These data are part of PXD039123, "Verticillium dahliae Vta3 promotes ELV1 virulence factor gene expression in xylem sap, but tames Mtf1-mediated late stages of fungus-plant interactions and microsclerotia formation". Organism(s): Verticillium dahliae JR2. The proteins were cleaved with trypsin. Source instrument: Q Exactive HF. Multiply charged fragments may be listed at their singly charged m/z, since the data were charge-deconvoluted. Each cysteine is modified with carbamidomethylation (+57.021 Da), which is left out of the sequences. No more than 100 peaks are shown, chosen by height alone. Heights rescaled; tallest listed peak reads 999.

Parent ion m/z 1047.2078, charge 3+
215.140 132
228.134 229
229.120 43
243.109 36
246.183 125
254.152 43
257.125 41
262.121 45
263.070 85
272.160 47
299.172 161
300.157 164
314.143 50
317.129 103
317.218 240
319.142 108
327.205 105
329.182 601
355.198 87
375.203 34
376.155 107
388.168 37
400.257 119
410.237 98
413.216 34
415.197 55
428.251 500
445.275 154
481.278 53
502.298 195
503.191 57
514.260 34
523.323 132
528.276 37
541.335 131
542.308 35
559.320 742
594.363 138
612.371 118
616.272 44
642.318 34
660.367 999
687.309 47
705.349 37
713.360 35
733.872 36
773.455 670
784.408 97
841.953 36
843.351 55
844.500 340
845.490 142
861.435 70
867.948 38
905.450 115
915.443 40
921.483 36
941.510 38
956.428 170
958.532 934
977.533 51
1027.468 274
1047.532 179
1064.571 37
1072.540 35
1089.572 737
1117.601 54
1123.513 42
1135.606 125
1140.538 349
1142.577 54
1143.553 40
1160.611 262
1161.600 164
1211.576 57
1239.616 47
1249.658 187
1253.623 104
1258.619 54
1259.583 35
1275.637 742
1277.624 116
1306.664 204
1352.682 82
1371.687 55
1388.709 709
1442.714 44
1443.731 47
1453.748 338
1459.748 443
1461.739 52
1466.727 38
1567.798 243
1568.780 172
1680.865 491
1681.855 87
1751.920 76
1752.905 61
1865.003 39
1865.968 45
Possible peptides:
1) TINVLAIDHSANGFNIALDAMNALTGGQAVK - 99%
Molecular formula: C136H223N39O44S; Precursor error: -3.7 ppm; Share of listed intensity explained: 79%; Bond coverage: 26 of 30; Source protein: SnodProt1 (BJF96_g8681, A0A2J8F2T3); Residues whose order the peaks leave open: T1-I2, I7-H9, V30-K31
Identified fragments: 246.183 (y2 +VK); 317.218 (y3 +A); 445.275 (y4 +Q); 502.298 (y5 +G); 559.320 (y6 +G); 660.367 (y7 +T); 773.455 (y8 +L); 844.500 (y9 +A); 958.532 (y10 +N); 1089.572 (y11 +M); 1160.611 (y12 +A); 1275.637 (y13 +D); 1388.709 (y14 +L); 1459.748 (y15 +A); 215.140 (b2 +TI); 329.182 (b3 +N); 428.251 (b4 +V); 541.335 (b5 +L); 612.371 (b6 +A); 977.533 (b9 +IDH); 1064.571 (b10 +S); 1135.606 (b11 +A); 1249.658 (b12 +N); 1306.664 (b13 +G); 1453.748 (b14 +F); 1567.798 (b15 +N); 784.408 (b15²⁺); 1680.865 (b16 +I); 1751.920 (b17 +A); 1865.003 (b18 +L); 941.510 (y10-NH3); 1072.540 (y11-NH3); 1142.577 (y12-H2O); 1258.619 (y13-NH3); 1371.687 (y14-NH3); 1442.714 (y15-NH3); 410.237 (b4-H2O); 523.323 (b5-H2O); 594.363 (b6-H2O); 1117.601 (b11-H2O); 867.948 (b17-NH3²⁺); 400.257 (a4); 228.134 (internal IN); 229.120 (internal ID); 243.109 (internal ANG); 254.152 (internal LTG-H2O); 257.125 (internal GQA); 262.121 (internal FN); 272.160 (internal LTG); 299.172 (internal NIA); 300.157 (internal AID); 314.143 (internal GGQA); 317.129 (internal AMN); 319.142 (internal NGF); 327.205 (internal INV); 375.203 (internal FNI); 1681.855 (b16 isotope)